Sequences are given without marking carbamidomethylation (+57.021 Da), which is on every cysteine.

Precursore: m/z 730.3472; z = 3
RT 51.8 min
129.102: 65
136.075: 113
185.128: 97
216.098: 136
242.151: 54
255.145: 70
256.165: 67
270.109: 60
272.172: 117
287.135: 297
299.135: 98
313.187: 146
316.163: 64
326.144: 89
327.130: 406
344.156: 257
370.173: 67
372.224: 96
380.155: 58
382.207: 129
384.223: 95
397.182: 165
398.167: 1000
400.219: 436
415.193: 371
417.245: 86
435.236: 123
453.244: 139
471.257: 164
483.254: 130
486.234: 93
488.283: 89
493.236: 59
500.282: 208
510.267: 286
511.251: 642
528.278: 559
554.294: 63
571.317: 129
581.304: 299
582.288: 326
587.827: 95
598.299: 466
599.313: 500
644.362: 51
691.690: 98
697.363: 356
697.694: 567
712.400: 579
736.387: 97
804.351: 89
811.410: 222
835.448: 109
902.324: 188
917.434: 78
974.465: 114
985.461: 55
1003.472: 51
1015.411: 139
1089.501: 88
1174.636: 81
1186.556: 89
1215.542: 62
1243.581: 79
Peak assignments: 136.075 imm Y, 255.145 y2-NH3, 272.172 y2, 435.236 y3, 493.236 b10-H2O++, 598.299 y4, 697.363 y5, 811.410 y6, 974.465 y7, 985.461 b10-H2O, 1003.472 b10, 1089.501 y8, 1186.556 y9, 1215.542 b12, 1243.581 y10
Candidates:
1. SKDLEQGSTGPDYNVYYPR (prob. 99%)
PTMs: none
Elemental formula: C96H141N25O34
Calculated mass: 2188.0073 Da
Precursor error: +5.7 ppm
Explained intensity: 17%
Bond coverage: 9 of 18
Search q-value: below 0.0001
Source protein: Transmembrane protein (TGME49_202620, S8GNR6)
Protein's organism: Toxoplasma gondii

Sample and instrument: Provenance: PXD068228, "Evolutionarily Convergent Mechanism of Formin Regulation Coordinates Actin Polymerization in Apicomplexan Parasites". The sample was obtained from Toxoplasma gondii ME49. Recorded for this sample: strain: ME49; extract: in-gel tryptic digest. The protease used was trypsin. The measurements were made on Orbitrap Eclipse.